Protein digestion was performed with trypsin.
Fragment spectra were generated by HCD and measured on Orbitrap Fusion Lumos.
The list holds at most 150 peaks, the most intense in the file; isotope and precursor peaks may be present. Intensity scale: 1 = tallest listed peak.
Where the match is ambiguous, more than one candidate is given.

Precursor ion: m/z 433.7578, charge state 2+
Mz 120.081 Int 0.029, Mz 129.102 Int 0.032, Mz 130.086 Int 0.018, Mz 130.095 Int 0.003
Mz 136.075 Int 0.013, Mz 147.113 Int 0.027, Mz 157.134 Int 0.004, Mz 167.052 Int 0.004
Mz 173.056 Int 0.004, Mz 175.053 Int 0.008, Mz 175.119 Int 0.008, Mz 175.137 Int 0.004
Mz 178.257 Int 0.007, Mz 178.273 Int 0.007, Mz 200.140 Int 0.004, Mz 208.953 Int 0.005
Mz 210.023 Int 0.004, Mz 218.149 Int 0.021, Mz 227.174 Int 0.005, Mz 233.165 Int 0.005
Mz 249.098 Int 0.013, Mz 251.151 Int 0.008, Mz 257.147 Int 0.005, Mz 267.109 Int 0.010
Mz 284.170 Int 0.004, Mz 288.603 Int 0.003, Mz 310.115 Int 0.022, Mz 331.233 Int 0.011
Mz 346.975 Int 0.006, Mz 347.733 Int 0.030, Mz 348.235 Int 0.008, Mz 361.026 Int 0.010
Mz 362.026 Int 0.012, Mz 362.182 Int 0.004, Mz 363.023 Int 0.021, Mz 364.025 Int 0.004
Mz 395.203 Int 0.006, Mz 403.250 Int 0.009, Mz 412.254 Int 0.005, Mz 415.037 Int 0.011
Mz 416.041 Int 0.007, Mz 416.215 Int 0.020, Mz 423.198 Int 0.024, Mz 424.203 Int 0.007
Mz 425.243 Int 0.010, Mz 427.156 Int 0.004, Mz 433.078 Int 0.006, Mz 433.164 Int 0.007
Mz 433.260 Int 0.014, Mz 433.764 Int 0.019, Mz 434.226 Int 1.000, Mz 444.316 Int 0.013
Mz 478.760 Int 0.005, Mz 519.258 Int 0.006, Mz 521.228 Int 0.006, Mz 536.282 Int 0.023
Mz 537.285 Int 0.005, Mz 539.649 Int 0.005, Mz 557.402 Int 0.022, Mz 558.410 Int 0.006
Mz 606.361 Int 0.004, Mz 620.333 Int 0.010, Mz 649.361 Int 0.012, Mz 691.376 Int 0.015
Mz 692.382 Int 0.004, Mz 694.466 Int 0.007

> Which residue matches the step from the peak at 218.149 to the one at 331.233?
The gap amounts to 113.084; the matching residue is leucine or isoleucine (L/I) at residue mass 113.084.

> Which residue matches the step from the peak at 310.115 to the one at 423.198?
Here the gap is 113.083, a match for leucine or isoleucine (L/I) with its residue mass of 113.084.

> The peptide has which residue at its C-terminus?
Lysine, i.e. K.

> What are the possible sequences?
[Carbamyl]-EHLLLAK, probability 90%

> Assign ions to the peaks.
| m/z | ion |
|---|---|
| 129.102 | y1-H2O |
| 347.733 | y6^2 |
| 147.113 | y1 |
| 423.198 | b3 |
| 536.282 | b4 |
| 310.115 | b2 |
| 557.402 | y5 |
| 218.149 | y2 |
| 130.086 | y1-NH3 |
| 444.316 | y4 |
| 649.361 | b5 |
| 331.233 | y3 |
| 425.243 | p-NH3^2 |
| 251.151 | int(HL) |
| 348.235 | y6^2 M+1 |
| 694.466 | y6 |
| 424.203 | b3 M+1 |
| 395.203 | a3 |
| 558.410 | y5 M+1 |
| 227.174 | int(LL) |
| 537.285 | b4 M+1 |
| 200.140 | y2-H2O |
| 173.056 | b1 |

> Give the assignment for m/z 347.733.
It is y6^2 at m/z 347.733: the last 6 residues (HLLLAK), charge 2+.

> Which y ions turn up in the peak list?
y1, y2, y3, y4, y5 and y6.

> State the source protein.
Elongation factor Tu, mitochondrial (Tufm, Q8BFR5), residues 163 to 169.